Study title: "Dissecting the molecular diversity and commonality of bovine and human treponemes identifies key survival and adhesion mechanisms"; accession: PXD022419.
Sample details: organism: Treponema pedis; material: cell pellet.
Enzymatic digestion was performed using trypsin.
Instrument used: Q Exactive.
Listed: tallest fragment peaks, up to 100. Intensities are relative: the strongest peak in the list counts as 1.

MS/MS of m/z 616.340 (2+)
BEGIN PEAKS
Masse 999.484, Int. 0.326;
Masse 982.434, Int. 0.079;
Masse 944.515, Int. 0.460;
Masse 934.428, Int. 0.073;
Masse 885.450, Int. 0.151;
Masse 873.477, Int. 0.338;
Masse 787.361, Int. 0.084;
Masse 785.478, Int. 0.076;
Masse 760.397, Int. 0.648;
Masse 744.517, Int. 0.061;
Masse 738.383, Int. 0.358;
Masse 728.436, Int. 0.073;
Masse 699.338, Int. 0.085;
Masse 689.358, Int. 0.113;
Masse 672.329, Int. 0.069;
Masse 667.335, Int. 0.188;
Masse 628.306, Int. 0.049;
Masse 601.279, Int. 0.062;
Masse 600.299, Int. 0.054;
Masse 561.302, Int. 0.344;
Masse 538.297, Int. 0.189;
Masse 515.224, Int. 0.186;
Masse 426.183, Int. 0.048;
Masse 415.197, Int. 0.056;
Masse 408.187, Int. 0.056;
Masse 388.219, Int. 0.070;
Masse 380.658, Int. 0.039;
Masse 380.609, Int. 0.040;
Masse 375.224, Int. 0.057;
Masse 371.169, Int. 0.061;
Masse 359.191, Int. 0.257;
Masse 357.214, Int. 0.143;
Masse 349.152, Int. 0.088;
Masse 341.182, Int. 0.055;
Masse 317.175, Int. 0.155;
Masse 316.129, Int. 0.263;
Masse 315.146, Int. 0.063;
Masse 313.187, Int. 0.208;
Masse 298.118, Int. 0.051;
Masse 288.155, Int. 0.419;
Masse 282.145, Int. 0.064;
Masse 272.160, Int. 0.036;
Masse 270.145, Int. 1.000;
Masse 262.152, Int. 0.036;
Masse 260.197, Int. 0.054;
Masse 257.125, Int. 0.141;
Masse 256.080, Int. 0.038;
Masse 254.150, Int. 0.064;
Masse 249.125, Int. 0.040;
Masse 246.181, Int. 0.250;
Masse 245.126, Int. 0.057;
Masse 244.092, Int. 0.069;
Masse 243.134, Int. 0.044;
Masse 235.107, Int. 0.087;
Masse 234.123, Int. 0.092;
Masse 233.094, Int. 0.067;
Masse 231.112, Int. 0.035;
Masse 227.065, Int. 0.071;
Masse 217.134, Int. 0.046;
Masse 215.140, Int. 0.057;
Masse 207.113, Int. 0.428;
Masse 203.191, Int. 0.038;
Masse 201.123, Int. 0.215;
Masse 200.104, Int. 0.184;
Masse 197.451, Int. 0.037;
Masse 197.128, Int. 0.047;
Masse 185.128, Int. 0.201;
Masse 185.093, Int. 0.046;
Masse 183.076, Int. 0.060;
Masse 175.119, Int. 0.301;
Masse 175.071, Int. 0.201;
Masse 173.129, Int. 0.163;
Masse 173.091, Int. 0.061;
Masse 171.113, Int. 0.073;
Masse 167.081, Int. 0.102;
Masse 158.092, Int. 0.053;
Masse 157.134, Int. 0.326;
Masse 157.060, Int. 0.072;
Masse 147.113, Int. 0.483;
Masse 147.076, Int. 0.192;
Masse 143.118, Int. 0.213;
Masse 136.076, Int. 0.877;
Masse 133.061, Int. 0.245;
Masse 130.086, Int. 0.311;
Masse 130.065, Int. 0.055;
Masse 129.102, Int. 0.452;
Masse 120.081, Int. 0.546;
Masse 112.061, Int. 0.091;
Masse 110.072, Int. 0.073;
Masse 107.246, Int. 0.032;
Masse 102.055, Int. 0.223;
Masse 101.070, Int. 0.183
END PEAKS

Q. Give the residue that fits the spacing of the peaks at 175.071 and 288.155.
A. Taking the difference yields 113.084, in agreement with leucine or isoleucine (L/I), residue mass 113.084.

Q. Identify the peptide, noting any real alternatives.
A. SSLAIAQWEVK
Certainty: almost certain

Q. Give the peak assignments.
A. 147.113 = y(1), 246.181 = y(2), 375.224 = y(3), 561.302 = y(4), 689.358 = y(5), 760.397 = y(6), 873.477 = y(7), 944.515 = y(8), 175.071 = b(2), 288.155 = b(3), 359.191 = b(4), 129.102 = y(1)-H2O, 130.086 = y(1)-NH3, 357.214 = y(3)-H2O, 672.329 = y(5)-NH3, 157.060 = b(2)-H2O, 270.145 = b(3)-H2O, 341.182 = b(4)-H2O, 147.076 = a(2), 254.150 = int(SLA-H2O), 272.160 = int(SLA), 313.187 = int(IAQ), 415.197 = int(WEV), 515.224 = int(AQWE), 101.070 = imm. Q, 102.055 = imm. E
Likely co-fragmented peptide: AYNFAELYSR, 2+, precursor 617.30. Ions: 175.119 = y(1), 235.107 = b(2), 262.152 = y(2), 349.152 = b(3), 538.297 = y(4), 667.335 = y(5), 885.450 = y(7), 999.484 = y(8)